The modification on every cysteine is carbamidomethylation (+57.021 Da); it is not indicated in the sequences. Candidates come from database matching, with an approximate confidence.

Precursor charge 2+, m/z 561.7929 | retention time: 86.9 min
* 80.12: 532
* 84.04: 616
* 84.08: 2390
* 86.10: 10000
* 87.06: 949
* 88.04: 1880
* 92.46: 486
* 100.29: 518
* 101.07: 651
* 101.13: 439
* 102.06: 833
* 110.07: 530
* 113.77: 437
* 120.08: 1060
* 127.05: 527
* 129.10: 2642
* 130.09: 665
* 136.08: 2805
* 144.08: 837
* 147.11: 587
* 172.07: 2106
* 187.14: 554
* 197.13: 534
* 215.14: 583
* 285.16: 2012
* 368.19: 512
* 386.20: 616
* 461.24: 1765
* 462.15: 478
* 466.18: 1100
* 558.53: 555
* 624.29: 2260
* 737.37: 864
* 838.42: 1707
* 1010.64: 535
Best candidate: NGLTIYGQEK
Est. probability: 99%
Could also be: n/a
Theoretical neutral mass: 1121.5717 Da
Error: -0.4 ppm
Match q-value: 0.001
Peak labels: Imm-L/I 86.10, Imm-Y 136.08, y1-H2O 129.10, Imm-K-NH3 84.08, y5 624.29, b2 172.07, b3 285.16, y4 461.24, y7 838.42, a1 87.06, y6 737.37, a2 144.08, Imm-E 102.06, y1-NH3 130.09, Imm-Q 101.07, b4 386.20, Imm-E-H2O 84.04, y1 147.11, LT internal 215.14, LT-CO internal 187.14, LT-H2O internal 197.13, b4-H2O 368.19

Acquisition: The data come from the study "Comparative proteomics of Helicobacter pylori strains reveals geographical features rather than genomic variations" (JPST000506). Experimental condition: organism: Helicobacter pylori. Peptides were generated by digestion with trypsin.